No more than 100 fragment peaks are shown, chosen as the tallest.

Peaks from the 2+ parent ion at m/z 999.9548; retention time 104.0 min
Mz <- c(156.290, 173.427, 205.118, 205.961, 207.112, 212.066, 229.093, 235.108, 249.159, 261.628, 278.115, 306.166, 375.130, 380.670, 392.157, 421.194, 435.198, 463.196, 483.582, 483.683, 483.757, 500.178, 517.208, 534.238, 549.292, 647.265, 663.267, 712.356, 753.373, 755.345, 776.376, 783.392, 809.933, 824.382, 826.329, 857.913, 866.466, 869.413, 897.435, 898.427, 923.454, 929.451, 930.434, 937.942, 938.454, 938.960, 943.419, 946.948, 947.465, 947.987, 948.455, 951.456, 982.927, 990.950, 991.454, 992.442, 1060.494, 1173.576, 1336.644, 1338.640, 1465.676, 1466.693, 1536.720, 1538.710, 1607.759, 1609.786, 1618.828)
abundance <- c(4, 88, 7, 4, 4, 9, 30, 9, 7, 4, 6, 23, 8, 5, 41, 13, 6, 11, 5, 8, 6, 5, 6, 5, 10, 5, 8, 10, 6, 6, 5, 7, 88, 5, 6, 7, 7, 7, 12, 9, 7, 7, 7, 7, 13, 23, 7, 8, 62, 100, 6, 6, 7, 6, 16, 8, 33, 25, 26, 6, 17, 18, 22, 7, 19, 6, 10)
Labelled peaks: nothing assigned
Top hit: unassigned
Measured neutral mass: 1997.895 Da

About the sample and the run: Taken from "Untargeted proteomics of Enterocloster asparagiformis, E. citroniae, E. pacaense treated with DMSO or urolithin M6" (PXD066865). Recorded for this sample: material: cell lysate; treatment: vehicle (DMSO); time: 4 h. Protease for the digest: trypsin. The instrument was Orbitrap Fusion.